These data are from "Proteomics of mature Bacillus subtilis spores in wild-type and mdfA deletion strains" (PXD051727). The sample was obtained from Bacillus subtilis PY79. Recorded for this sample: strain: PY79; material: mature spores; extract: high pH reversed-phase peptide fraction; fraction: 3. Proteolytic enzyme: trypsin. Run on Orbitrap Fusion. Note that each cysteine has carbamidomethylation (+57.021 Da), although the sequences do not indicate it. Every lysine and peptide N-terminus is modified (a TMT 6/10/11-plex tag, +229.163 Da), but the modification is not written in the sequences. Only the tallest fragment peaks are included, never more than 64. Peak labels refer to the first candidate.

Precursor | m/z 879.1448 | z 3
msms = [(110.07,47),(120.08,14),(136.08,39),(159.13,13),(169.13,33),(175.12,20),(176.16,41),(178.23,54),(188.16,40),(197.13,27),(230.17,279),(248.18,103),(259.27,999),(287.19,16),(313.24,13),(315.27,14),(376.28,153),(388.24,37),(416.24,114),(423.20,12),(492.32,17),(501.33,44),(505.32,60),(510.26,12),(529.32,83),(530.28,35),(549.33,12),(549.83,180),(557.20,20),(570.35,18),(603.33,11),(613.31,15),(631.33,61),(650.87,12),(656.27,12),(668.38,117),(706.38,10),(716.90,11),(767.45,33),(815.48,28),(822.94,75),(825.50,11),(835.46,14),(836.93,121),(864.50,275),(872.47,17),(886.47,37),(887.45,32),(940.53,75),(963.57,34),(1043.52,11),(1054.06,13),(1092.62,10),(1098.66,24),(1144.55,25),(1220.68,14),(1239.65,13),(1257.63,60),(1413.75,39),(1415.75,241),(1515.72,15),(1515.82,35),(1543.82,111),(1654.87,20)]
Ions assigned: 376.28 (y1 +K); 505.32 (y2 +E); 668.38 (y3 +Y); 767.45 (y4 +V); 864.50 (y5 +P); 963.57 (y6 +V); 1092.62 (y7 +E); 1220.68 (y8 +Q); 1054.06 (y13^2); 287.19 (b1 +G); 416.24 (b2 +E); 529.32 (b3 +L); 492.32 (b5^2 +PK); 1098.66 (b6 +D); 549.83 (b6^2); 650.87 (b7^2 +W(ox)); 1415.75 (b8 +D); 1543.82 (b9 +Q); 836.93 (b10^2 +E); 886.47 (b11^2 +V); 1654.87 (b10-H2O); 388.24 (a2); 501.33 (a3); 1515.82 (a9); 169.13 (internal VP-CO); 197.13 (internal VP); 570.35 (internal PKD); 887.45 (internal PKDW(ox)D); 136.08 (imm(Y)); 230.17 (tag ion)
Best hit: GELPKDW(ox)DQEVPVYEK
Match probability: 90%
Close rivals: n/a
Mods: oxidation on W7
Chemical formula: C112[13C]12H190N23[15N]3O36
Calculated mass: 2634.4150 Da
Bond coverage: 14 of 15
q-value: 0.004
Protein match: Transketolase (tkt, P45694)
Protein positions: 335-350
Organism: Bacillus subtilis
Measured neutral mass: 2634.413 Da